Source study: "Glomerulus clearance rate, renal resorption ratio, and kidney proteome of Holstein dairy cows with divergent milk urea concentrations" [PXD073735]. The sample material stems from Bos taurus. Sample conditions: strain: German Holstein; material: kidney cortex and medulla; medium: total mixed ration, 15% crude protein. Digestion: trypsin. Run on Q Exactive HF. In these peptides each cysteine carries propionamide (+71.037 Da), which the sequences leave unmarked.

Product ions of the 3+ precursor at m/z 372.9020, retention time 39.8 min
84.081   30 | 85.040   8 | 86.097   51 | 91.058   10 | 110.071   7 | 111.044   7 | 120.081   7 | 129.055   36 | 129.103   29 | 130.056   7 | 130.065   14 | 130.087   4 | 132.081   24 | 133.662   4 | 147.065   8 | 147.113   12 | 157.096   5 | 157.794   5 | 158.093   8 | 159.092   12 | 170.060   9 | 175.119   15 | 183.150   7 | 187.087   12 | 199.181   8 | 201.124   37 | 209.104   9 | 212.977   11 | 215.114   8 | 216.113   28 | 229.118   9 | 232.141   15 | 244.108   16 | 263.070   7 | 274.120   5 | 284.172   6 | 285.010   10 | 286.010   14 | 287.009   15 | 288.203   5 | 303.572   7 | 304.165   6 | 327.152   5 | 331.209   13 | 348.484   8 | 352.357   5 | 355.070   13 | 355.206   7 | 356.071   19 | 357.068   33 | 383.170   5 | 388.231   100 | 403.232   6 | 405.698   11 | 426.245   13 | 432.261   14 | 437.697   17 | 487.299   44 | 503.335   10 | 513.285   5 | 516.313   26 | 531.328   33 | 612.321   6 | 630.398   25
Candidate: KFGVVVVGVGR [99%]
Molecular formula: C52H89N15O12; Calculated mass: 1115.6815 Da; Cleavages seen: 7 of 10; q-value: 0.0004; Source protein: Biliverdin reductase A (BLVRA, A0AAA9T1Q1); Residues the ladder does not order: K1-V4
Marked peaks:
84.08: imm. K-NH3
120.08: imm. F
158.09: y1-NH3
175.12: y1
215.11: y2-NH3
232.14: y2
304.17: internal FGV
331.21: y3
388.23: y4
403.23: internal FGVV
432.26: b4
487.30: y5
503.34: a5
531.33: b5
630.40: b6